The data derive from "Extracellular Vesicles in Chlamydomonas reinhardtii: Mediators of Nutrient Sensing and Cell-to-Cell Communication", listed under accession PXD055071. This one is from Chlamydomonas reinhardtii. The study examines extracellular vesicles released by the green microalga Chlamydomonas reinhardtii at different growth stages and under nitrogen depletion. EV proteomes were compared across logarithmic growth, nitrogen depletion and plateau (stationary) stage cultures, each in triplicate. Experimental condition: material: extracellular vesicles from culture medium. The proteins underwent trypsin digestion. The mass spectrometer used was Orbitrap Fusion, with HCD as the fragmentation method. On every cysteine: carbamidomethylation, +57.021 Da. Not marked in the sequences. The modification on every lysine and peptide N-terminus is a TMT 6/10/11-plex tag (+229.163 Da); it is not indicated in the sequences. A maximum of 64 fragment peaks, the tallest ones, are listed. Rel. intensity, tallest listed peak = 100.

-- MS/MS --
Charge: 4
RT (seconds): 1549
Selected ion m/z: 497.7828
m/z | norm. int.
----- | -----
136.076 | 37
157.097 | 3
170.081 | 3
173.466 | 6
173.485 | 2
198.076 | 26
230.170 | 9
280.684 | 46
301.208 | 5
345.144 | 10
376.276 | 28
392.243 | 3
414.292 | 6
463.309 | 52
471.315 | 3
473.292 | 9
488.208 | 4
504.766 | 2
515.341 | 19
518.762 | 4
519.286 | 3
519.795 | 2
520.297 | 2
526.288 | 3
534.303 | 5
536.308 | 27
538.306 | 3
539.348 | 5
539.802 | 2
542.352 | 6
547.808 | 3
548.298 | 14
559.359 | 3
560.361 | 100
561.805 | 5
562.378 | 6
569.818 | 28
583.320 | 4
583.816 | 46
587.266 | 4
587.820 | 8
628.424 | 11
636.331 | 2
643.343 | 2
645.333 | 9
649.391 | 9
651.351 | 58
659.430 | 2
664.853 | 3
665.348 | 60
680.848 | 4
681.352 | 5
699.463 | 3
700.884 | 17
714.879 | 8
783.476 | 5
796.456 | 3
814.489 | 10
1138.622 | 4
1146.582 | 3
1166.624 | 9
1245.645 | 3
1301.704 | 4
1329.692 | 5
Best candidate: no peptide assigned